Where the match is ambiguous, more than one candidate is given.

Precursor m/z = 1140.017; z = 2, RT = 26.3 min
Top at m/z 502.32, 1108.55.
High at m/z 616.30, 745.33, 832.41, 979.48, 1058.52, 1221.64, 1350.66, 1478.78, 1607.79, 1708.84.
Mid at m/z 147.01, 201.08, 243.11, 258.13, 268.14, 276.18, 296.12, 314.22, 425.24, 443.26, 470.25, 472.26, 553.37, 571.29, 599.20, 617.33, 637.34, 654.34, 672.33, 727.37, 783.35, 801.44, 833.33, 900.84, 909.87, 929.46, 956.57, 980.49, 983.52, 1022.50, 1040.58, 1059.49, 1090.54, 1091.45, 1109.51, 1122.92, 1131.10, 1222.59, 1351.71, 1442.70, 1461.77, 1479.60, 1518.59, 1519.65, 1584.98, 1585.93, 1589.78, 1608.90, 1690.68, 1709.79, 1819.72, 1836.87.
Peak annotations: 276.18 y2 | 502.32 y4 | 616.30 y5 | 745.33 y6 | 832.41 y7 | 979.48 y8 | 1108.55 y9 | 1221.64 y10 | 1350.66 y11 | 1478.78 y12 | 1607.79 y13 | 1708.84 y14 | 1836.87 y15 | 983.52 y16++ | 201.08 b2 | 314.22 b3 | 443.26 b4 | 571.29 b5 | 672.33 b6 | 801.44 b7 | 929.46 b8 | 1058.52 b9 | 258.13 y2-H2O | 727.37 y6-H2O | 1090.54 y9-H2O | 1091.45 y9-NH3 | 1461.77 y12-NH3 | 1589.78 y13-H2O | 296.12 b3-H2O | 425.24 b4-H2O | 553.37 b5-H2O | 654.34 b6-H2O | 783.35 b7-H2O | 1131.10 precursor-H2O++ | 617.33 y5 iso1 | 833.33 y7 iso1 | 980.49 y8 iso1 | 1059.49 b9 iso1 | 1109.51 y9 iso1 | 1222.59 y10 iso1 | 1351.71 y11 iso1 | 1479.60 y12 iso1 | 1608.90 y13 iso1 | 1709.79 y14 iso1
Match: EAIEQTEQEIEFSENPEEK, almost certain, 99%
Explained intensity: 82%
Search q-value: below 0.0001
Protein match: ATPase V (Nmar_0503, A9A1Y6)
Protein positions: 94-112
Protein's organism: Nitrosopumilus maritimus
Neutral mass: 2278.019 Da
Residues whose order the peaks leave open: E1-A2, P16-E17, E18-K19

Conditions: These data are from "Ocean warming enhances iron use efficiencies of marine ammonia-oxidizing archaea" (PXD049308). Organism of origin: Nitrosopumilus maritimus SCM1. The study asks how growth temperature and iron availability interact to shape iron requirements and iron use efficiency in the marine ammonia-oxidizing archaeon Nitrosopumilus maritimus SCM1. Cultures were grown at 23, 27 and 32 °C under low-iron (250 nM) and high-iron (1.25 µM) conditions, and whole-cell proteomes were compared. Experimental condition: strain: SCM1; material: whole cells; medium: trace metal clean medium with 1 mM ammonia. Enzyme used for proteolysis: trypsin. Spectra were acquired on Orbitrap Fusion. Low-resolution MS/MS; allow 0.5 m/z on fragment masses.